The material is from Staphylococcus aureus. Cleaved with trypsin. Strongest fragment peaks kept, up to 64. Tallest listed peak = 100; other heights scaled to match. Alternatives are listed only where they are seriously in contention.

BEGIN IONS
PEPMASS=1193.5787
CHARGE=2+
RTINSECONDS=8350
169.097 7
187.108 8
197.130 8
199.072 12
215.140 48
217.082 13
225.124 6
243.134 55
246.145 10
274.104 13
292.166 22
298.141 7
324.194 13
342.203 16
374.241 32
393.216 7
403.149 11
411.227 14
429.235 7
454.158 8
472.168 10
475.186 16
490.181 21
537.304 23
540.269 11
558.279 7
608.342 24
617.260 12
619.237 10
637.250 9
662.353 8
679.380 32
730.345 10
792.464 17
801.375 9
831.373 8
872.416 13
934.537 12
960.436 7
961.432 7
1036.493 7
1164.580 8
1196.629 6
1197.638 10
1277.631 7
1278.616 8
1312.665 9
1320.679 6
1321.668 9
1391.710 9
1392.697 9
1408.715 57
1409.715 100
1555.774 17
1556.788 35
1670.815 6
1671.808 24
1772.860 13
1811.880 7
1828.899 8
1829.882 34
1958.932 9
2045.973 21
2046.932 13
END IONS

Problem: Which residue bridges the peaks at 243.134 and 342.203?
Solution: Gap 99.069: valine (V), residue mass 99.068.

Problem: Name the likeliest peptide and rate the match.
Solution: EIVSEGTDFPDFDAALAAYKNI (prob. 99%)

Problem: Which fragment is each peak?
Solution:
internal VS-H2O: 169.097
internal VS: 187.108
internal SE-H2O: 199.072
a(2): 215.140
internal SE: 217.082
b(2)-H2O: 225.124
b(2): 243.134
y(2): 246.145
internal SEG: 274.104
internal YK: 292.166
b(3)-H2O: 324.194
b(3): 342.203
y(3): 374.241
internal EGTD: 403.149
b(4)-H2O: 411.227
b(4): 429.235
internal DFPD: 475.186
y(4): 537.304
b(5)-H2O: 540.269
b(5): 558.279
y(5): 608.342
internal PDFDAA: 617.260
y(6)-NH3: 662.353
y(6): 679.380
y(7): 792.464
b(8): 831.373
y(9): 934.537
b(9)-H2O: 960.436
b(9)-H2O+i: 961.432
y(11): 1196.629
y(13): 1408.715
y(14): 1555.774
y(15): 1670.815

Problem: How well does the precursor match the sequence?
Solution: The m/z calculates to 1193.5761, so the error is +2.2 ppm.